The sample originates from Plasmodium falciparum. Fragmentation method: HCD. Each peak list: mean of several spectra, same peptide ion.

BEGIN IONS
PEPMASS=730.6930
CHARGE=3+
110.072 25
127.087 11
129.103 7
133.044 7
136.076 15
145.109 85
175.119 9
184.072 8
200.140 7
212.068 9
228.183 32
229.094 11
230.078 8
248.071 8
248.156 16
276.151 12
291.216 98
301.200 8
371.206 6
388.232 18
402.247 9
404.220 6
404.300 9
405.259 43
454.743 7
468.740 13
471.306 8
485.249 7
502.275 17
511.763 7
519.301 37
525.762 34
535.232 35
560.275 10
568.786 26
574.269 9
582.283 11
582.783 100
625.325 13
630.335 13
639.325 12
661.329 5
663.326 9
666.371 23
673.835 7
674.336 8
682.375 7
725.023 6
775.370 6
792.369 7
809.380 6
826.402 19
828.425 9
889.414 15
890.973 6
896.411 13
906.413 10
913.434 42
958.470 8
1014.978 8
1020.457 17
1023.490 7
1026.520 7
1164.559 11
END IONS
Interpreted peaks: [(291.216, "y1"), (405.259, "y2"), (519.301, "y3"), (666.371, "y4"), (826.402, "y5"), (913.434, "y6"), (1026.520, "y7"), (828.425, "y11 2+"), (276.151, "b1"), (535.232, "b4"), (404.220, "b5 2+"), (468.740, "b6 2+"), (525.762, "b7 2+"), (1164.559, "b8"), (582.783, "b8 2+"), (639.325, "b9 2+"), (388.232, "y2-NH3"), (502.275, "y3-NH3"), (809.380, "y5-NH3"), (896.411, "y6-NH3"), (574.269, "b8-NH3 2+"), (673.835, "b10-H2O 2+"), (248.156, "a1"), (725.023, "parent-NH3 3+"), (229.094, "internal NN"), (248.071, "internal SC(cam)"), (402.247, "internal K(itraq4)E"), (630.335, "internal K(itraq4)ENN"), (133.044, "imm C(cam)"), (145.109, "intact tag"), (674.336, "b10-H2O 2+ isotope")]
Likeliest peptide: (itraq4)-MSGDK(itraq4)ENNISC(cam)FNNK(itraq4), probability 0.99
PTMs: an iTRAQ 4-plex tag on the N-terminus, an iTRAQ 4-plex tag on K5, carbamidomethylation on C11 and an iTRAQ 4-plex tag on K15
Calculated mass: 2189.0571 Da
Bonds covered: 12 of 14